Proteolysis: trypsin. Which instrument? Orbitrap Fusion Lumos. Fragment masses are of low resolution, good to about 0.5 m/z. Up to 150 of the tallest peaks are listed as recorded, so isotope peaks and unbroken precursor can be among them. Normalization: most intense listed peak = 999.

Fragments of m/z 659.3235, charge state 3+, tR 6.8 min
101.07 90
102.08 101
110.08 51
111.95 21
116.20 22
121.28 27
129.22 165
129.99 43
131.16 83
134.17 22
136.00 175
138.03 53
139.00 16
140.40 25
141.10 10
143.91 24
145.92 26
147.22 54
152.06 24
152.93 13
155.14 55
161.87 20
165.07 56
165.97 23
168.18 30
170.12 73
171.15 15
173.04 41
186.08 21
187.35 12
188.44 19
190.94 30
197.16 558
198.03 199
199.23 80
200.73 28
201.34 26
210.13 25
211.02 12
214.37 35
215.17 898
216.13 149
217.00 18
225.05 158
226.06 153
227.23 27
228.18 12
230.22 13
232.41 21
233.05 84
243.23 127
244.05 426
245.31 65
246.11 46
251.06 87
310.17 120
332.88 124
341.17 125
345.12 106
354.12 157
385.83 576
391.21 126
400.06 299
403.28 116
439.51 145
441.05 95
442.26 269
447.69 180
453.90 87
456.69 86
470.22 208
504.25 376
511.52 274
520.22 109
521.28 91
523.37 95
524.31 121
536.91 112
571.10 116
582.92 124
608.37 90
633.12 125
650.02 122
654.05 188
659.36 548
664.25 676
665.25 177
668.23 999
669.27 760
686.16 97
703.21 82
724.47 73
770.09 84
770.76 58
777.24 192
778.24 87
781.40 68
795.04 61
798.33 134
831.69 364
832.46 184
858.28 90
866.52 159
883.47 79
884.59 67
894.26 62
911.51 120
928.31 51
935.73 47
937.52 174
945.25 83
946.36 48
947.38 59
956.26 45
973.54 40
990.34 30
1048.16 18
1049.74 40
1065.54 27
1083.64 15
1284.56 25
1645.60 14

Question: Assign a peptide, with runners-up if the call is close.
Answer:
#1 KDNRGNLLQC[Carbamidomethyl]IC[Carbamidomethyl]TGNGR (prob. 99%)

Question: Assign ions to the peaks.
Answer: {"101.07": "a1", "215.17": "y2-NH3", "244.05": "b2", "332.88": "y6++", "400.06": "b7++", "403.28": "y4", "456.69": "b8++", "504.25": "y5", "511.52": "b9-H2O++", "520.22": "b9++", "524.31": "y9-H2O++", "571.10": "b5", "664.25": "y6", "665.25": "y6 13C", "668.23": "b6-NH3", "703.21": "y12++", "777.24": "y7", "778.24": "y7 13C", "781.40": "b7-NH3", "798.33": "b7", "911.51": "b8", "937.52": "y8", "1065.54": "y9"}

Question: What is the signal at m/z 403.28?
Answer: That's y4 at m/z 403.28, in other words the last 4 residues (GNGR), charge 1+.

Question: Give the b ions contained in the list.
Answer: b2, b5, b7, b8 and b9.

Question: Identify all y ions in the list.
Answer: y4, y5, y6, y7, y8, y9 and y12.